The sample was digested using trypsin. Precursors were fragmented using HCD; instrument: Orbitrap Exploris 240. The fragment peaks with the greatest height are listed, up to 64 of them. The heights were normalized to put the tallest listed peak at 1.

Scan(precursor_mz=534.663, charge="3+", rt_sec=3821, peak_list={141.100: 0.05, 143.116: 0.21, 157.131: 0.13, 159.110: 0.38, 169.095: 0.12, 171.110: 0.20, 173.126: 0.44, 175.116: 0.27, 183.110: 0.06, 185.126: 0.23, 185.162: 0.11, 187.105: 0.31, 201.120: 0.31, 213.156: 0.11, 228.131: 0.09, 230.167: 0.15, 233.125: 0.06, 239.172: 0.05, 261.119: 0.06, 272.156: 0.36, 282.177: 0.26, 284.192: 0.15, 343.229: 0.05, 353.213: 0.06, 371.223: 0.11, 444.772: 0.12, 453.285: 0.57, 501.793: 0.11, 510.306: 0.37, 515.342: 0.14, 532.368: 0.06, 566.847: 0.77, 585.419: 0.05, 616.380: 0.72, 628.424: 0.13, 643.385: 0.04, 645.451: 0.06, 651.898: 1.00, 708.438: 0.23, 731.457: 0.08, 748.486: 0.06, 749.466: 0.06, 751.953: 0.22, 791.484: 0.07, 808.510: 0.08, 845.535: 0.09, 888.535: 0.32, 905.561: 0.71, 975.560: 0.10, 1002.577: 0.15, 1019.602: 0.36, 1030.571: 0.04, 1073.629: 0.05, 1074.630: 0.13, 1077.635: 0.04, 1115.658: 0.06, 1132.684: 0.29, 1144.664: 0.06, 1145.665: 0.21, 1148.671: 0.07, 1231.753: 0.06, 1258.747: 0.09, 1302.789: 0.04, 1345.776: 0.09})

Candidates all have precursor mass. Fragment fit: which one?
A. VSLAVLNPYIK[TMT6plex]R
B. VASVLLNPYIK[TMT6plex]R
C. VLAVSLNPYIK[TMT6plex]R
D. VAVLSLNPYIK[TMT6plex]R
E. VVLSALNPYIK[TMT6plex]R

Candidate A.

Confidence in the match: firm
Annotation:
- y1, 175.116
- y2, 532.368
- y3, 645.451
- y4, 808.510
- y5, 905.561
- y5^2, 453.285
- y6, 1019.602
- y6^2, 510.306
- y7, 1132.684
- y7^2, 566.847
- y8, 1231.753
- y8^2, 616.380
- y9, 1302.789
- y9^2, 651.898
- y10^2, 708.438
- y11^2, 751.953
- b2, 187.105
- b4, 371.223
- y2-17, 515.342
- y3-17, 628.424
- y4-17, 791.484
- y5-17, 888.535
- y5-17^2, 444.772
- y6-17, 1002.577
- y6-17^2, 501.793
- y7-17, 1115.658
- y9-17^2, 643.385
- b2-18, 169.095
- b3-18, 282.177
- b4-18, 353.213
- a2, 159.110
- a4, 343.229
- int AV-28, 143.116
- int LA-28, 157.131
- int AV, 171.110
- int SL-28, 173.126
- int SL-18, 183.110
- int LA, 185.126
- int VL-28, 185.162
- int SL, 201.120
- int VL, 213.156
- int LN, 228.131
- int PY-28, 233.125
- int PY, 261.119
- int SLA, 272.156
- int LAV, 284.192
- int PYIK[TMT6plex], 731.457
- whole tag, 230.167